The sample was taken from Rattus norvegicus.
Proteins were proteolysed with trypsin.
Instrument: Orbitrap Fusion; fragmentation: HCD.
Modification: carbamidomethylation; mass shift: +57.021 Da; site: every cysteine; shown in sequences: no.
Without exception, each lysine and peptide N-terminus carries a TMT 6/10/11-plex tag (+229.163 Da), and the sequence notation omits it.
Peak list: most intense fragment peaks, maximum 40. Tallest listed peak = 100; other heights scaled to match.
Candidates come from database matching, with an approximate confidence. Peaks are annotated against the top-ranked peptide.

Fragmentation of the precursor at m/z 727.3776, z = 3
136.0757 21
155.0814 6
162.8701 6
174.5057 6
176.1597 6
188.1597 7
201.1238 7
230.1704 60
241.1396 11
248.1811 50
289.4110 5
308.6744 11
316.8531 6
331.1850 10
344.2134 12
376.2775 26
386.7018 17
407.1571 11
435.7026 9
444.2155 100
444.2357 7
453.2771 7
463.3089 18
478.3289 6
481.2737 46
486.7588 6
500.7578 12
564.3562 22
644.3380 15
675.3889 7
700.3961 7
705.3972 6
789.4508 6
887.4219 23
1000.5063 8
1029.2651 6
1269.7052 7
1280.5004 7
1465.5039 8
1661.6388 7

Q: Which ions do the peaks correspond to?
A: Imm-Y = 136.0757; tag ion = 230.1704; b2^2 = 241.1396; b1 = 344.2134; y1 = 376.2775; b4^2 = 386.7018; int. YQD = 407.1571; b5-NH3^2 = 435.7026; b5^2 = 444.2155; a2 = 453.2771; y2 = 463.3089; b2 = 481.2737; b6^2 = 500.7578; y3 = 564.3562; b3 = 644.3380; y4-NH3 = 675.3889; b5 = 887.4219; b6 = 1000.5063

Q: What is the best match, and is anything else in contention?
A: NHYQDILQSCQTSK
ID confidence: almost certain, 99%

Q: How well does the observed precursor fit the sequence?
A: The error is +0.6 ppm, given a calculated m/z of 727.3772.

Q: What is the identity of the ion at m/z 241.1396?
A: The peak at m/z 241.1396 comes from b2^2, that is, the first 2 residues (NH), charge 2+.

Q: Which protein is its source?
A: Multiple inositol polyphosphate phosphatase 1 (Minpp1, O35217), residues 454 to 467 (shared; other genes: 1).

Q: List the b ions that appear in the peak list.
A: b1, b2, b3, b4, b5 and b6.